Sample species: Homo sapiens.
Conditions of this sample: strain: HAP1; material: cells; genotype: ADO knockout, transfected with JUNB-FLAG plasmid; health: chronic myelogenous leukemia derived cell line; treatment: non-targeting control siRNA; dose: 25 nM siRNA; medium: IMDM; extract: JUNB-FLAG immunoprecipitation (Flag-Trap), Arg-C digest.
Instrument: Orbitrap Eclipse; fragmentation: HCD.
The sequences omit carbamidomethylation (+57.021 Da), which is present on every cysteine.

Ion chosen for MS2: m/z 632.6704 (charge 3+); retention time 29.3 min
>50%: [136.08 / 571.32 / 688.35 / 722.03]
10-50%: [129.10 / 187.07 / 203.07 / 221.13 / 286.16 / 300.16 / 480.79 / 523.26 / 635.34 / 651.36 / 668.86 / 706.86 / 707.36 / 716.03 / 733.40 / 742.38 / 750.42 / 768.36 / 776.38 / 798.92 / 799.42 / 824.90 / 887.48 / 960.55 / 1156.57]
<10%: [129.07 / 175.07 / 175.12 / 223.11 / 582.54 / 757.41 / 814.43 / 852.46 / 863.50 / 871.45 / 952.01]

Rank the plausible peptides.
GEIIAKQGGGGGGGSVPGIER
Estimated probability: 0.99

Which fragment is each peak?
[(175.12, "y1"), (187.07, "b2"), (286.16, "y5(2+)"), (300.16, "b3"), (571.32, "y5"), (706.86, "y16(2+)"), (707.36, "y16(2+)+i"), (742.38, "y17(2+)"), (798.92, "y18(2+)"), (799.42, "y18(2+)+i"), (814.43, "y8"), (1156.57, "y14")]

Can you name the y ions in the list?
y1, y5, y8, y14, y16, y17 and y18.